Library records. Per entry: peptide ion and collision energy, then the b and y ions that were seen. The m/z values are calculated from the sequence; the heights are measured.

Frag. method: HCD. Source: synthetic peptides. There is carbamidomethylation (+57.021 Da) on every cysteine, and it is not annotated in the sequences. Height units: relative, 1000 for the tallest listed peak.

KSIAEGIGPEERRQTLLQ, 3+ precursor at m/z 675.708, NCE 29
"147.076","1000" (y(1))
"216.134","38" (b(2))
"260.160","144" (y(2))
"529.298","129" (b(5))
"663.860","61" (y(11)^2)
"748.913","131" (y(13)^2)
"813.434","191" (y(14)^2)
"848.952","288" (y(15)^2)
"883.481","314" (b(16)^2)
"905.495","246" (y(16)^2)
"949.010","506" (y(17)^2)

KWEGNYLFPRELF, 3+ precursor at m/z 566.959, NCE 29
"166.086","158" (y(1))
"279.170","10" (y(2))
"308.148","8" (b(5)^2)
"315.182","9" (b(2))
"331.187","147" (y(5)^2)
"389.680","55" (b(6)^2)
"404.721","93" (y(6)^2)
"444.224","14" (b(3))
"446.222","27" (b(7)^2)
"461.263","2" (y(7)^2)
"501.246","7" (b(4))
"564.314","23" (y(4))
"615.289","164" (b(5))
"646.333","6" (b(10)^2)
"661.367","1000" (y(5))
"710.854","60" (b(11)^2)
"767.396","112" (b(12)^2)
"778.352","516" (b(6))
"808.435","557" (y(6))
"891.436","274" (b(7))
"921.519","53" (y(7))
"1038.504","24" (b(8))

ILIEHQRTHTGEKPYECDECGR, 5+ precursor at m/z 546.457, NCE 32
"175.119","169" (y(1))
"196.589","34" (y(3)^2)
"227.175","764" (b(2))
"232.140","406" (y(2))
"318.624","27" (y(5)^2)
"392.171","1000" (y(3))
"398.639","84" (y(6)^2)
"521.214","617" (y(4))
"564.817","35" (b(9)^2)
"593.219","285" (y(9)^2)
"636.241","426" (y(5))
"665.620","100" (y(16)^3)
"708.306","304" (y(17)^3)
"736.688","125" (b(18)^3)
"750.298","108" (y(12)^2)
"753.992","462" (y(18)^3)
"796.271","396" (y(6))
"797.006","646" (y(19)^3)
"800.822","139" (y(13)^2)
"925.314","205" (y(7))
"1088.377","92" (y(8))
"1185.430","201" (y(9))

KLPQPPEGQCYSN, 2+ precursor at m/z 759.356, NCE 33
"133.061","474" (y(1))
"220.093","680" (y(2))
"242.186","283" (b(2))
"339.239","42" (b(3))
"383.156","100" (y(3))
"424.237","18" (b(8)^2)
"467.298","789" (b(4))
"488.267","57" (b(9)^2)
"543.187","76" (y(4))
"564.350","55" (b(5))
"568.282","149" (b(10)^2)
"649.814","44" (b(11)^2)
"661.403","11" (b(6))
"693.330","24" (b(12)^2)
"728.267","16" (y(6))
"790.446","108" (b(7))
"847.467","72" (b(8))
"954.362","137" (y(8))
"975.526","225" (b(9))
"1051.415","1000" (y(9))
"1135.556","178" (b(10))
"1276.526","47" (y(11))
"1298.620","65" (b(11))

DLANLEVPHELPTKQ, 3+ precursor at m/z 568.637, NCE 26
"138.089","4" (y(2)^2)
"147.076","169" (y(1))
"229.118","838" (b(2))
"275.171","57" (y(2))
"300.155","226" (b(3))
"376.219","13" (y(3))
"414.198","114" (b(4))
"426.732","57" (y(7)^2)
"473.272","248" (y(4))
"475.259","386" (y(8)^2)
"524.793","216" (y(9)^2)
"527.282","138" (b(5))
"559.777","8" (b(10)^2)
"586.356","62" (y(5))
"589.314","390" (y(10)^2)
"645.856","392" (y(11)^2)
"656.325","22" (b(6))
"702.878","539" (y(12)^2)
"715.398","38" (y(6))
"738.396","1000" (y(13)^2)
"755.393","6" (b(7))
"852.446","19" (b(8))
"852.457","19" (y(7))
"949.510","307" (y(8))
"1048.579","52" (y(9))
"1177.621","36" (y(10))
"1290.705","5" (y(11))

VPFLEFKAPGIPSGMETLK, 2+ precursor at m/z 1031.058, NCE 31
"147.113","125" (y(1))
"197.128","150" (b(2))
"260.197","98" (y(2))
"344.197","227" (b(3))
"361.245","98" (y(3))
"457.281","159" (b(4))
"488.263","92" (y(9)^2)
"490.287","89" (y(4))
"586.324","377" (b(5))
"733.392","255" (b(6))
"861.487","225" (b(7))
"862.434","925" (y(8))
"932.524","524" (b(8))
"975.518","44" (y(9))
"981.524","44" (y(18)^2)
"1032.539","644" (y(10))
"1129.592","1000" (y(11))
"1199.682","197" (b(11))
"1200.629","632" (y(12))
"1328.724","164" (y(13))
"1475.793","119" (y(14))
"1604.835","35" (y(15))

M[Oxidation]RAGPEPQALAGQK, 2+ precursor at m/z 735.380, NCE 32
"147.113","515" (y(1))
"275.171","238" (y(2))
"304.144","94" (b(2))
"332.193","1000" (y(3))
"375.181","74" (b(3))
"378.179","46" (b(7)^2)
"403.230","944" (y(4))
"432.202","70" (b(4))
"442.208","435" (b(8)^2)
"477.727","897" (b(9)^2)
"516.314","372" (y(5))
"519.783","22" (y(10)^2)
"534.269","272" (b(10)^2)
"569.787","175" (b(11)^2)
"587.351","254" (y(6))
"598.298","107" (b(12)^2)
"658.298","939" (b(6))
"661.862","95" (y(13)^2)
"755.350","31" (b(7))
"812.462","729" (y(8))
"883.409","220" (b(8))
"941.505","19" (y(9))
"954.446","441" (b(9))
"1038.558","90" (y(10))
"1067.530","365" (b(10))
"1095.579","123" (y(11))
"1138.567","388" (b(11))
"1166.616","200" (y(12))
"1195.589","293" (b(12))
"1323.647","192" (b(13))

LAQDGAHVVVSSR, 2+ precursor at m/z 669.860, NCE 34
"175.119","192" (y(1))
"185.128","185" (b(2))
"262.151","84" (y(2))
"313.187","84" (b(3))
"349.183","408" (y(3))
"392.227","347" (y(7)^2)
"427.746","37" (y(8)^2)
"428.214","99" (b(4))
"448.251","463" (y(4))
"456.257","341" (y(9)^2)
"485.235","30" (b(5))
"513.770","215" (y(10)^2)
"547.320","1000" (y(5))
"556.273","39" (b(6))
"577.799","256" (y(11)^2)
"613.318","603" (y(12)^2)
"646.388","794" (y(6))
"693.331","215" (b(7))
"783.447","845" (y(7))
"792.400","158" (b(8))
"854.484","206" (y(8))
"891.468","94" (b(9))
"911.506","620" (y(9))
"990.537","56" (b(10))
"1026.533","705" (y(10))
"1154.591","212" (y(11))
"1164.601","7" (b(12))
"1225.628","72" (y(12))

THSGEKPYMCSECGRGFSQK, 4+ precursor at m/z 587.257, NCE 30
"147.113","275" (y(1))
"239.114","768" (b(2))
"470.227","86" (y(8)^2)
"516.234","75" (b(9)^2)
"569.574","104" (y(14)^3)
"578.264","185" (y(10)^2)
"658.280","232" (y(11)^2)
"674.294","119" (y(17)^3)
"703.305","1000" (y(18)^3)
"723.800","194" (y(12)^2)
"805.331","182" (y(13)^2)
"853.858","408" (y(14)^2)

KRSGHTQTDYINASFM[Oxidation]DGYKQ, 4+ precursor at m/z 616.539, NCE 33
"147.076","1000" (y(1))
"275.171","108" (y(2))
"379.163","27" (y(6)^2)
"398.215","19" (b(7)^2)
"438.235","29" (y(3))
"452.697","27" (y(7)^2)
"495.256","52" (y(4))
"506.252","124" (b(9)^2)
"587.784","248" (b(10)^2)
"644.326","189" (b(11)^2)
"701.347","161" (b(12)^2)
"736.866","74" (b(13)^2)
"757.319","83" (y(6))
"780.382","60" (b(14)^2)
"904.387","45" (y(7))